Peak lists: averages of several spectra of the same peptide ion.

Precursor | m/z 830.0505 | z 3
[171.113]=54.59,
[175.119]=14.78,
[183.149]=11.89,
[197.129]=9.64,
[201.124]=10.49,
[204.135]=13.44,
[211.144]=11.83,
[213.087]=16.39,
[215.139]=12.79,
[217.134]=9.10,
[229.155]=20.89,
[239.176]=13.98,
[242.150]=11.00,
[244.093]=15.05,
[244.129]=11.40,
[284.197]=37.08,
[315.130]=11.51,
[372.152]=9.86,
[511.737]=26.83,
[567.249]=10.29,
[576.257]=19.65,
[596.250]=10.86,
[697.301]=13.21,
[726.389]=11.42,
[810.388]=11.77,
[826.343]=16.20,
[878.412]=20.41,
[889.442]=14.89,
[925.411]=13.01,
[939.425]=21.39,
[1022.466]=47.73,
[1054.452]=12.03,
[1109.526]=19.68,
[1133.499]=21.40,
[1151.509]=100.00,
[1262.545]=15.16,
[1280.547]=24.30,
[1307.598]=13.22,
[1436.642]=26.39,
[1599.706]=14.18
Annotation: [(171.11, "b2"), (197.13, "int. LT-H2O"), (204.14, "y2"), (213.09, "int. PD"), (215.14, "int. LT"), (242.15, "int. LAG"), (244.09, "int. QD"), (284.20, "b3"), (315.13, "int. AQD"), (372.15, "int. GAQD"), (567.25, "y8-H2O^2"), (576.26, "y8^2"), (826.34, "y5"), (889.44, "b9"), (939.43, "y6"), (1054.45, "y7"), (1109.53, "b11"), (1133.50, "y8-H2O"), (1151.51, "y8"), (1262.55, "y9-H2O"), (1280.55, "y9"), (1436.64, "y11"), (1599.71, "y12")]
Interpretation: VALAGAQDYYGVEPDLTC(gsh)LGK (prob. 0.99)
PTMs: glutathionylation on C18 | Molecular formula: C107H166N26O38S2 | Intensity explained: 65% | Bonds covered: 11 of 20

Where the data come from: The sample was obtained from Escherichia coli. These are HCD spectra.